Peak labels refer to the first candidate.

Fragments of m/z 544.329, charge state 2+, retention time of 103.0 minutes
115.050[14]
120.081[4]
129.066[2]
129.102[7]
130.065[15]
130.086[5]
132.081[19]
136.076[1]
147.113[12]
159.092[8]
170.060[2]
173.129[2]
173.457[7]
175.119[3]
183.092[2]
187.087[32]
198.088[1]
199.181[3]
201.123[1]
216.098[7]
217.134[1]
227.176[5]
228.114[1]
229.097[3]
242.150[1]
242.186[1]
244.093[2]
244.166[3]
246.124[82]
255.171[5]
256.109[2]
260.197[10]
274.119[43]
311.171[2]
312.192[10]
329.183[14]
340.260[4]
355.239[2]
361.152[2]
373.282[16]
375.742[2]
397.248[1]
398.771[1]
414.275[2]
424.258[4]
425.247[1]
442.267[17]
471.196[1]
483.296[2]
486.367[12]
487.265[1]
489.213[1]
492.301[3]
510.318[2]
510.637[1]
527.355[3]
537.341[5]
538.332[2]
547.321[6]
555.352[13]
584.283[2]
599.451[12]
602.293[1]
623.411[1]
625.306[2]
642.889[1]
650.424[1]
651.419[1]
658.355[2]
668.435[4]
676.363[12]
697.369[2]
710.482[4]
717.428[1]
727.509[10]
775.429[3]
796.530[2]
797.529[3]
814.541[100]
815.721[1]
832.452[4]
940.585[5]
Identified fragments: y1+ +K 147.113, y2+ +L 260.197, y3+ +L 373.282, y4+ +L 486.367, y5+ +L 599.451, y6+ +Q 727.509, y7+ +S 814.541, b2+ +SW 274.119, b3+ +S 361.152, b4+ +Q 489.213, b5+ +L 602.293, y1-H2O+ 129.102, y1-NH3+ 130.086, y2-H2O+ 242.186, y6-NH3+ 710.482, y7-H2O+ 796.530, y7-H2O++ 398.771, y8-NH3++ 492.301, b2-H2O+ 256.109, b4-H2O+ 471.196, b5-H2O+ 584.283, b6-H2O+ 697.369, a2+ 246.124, internal-SQ-H2O 198.088, internal-LL-CO 199.181, internal-SQ 216.098, internal-LL 227.176, internal-QL 242.150, internal-SQL-H2O 311.171, internal-SQL 329.183, internal-LLL 340.260, internal-QLL 355.239, internal-SQLL 442.267, Imm-W 159.092
Candidates: {"SWSQLLLLK": "secure, 99%"}
Mods: none; Chemical formula: C52H86N12O13; Calculated monoisotopic mass: 1086.6437 Da; Bond coverage: 7 of 8; Order not fixed by the main ion series: S1-W2

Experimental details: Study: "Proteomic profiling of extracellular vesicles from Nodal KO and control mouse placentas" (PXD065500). organism=Mus musculus. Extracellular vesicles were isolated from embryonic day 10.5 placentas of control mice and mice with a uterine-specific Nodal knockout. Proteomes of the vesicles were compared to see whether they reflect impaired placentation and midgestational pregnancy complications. Recorded for this sample: material: placental extracellular vesicles; time: embryonic day 10.5; extract: size exclusion chromatography EVs, gel band. Digest: trypsin. Spectra were acquired on Orbitrap Fusion.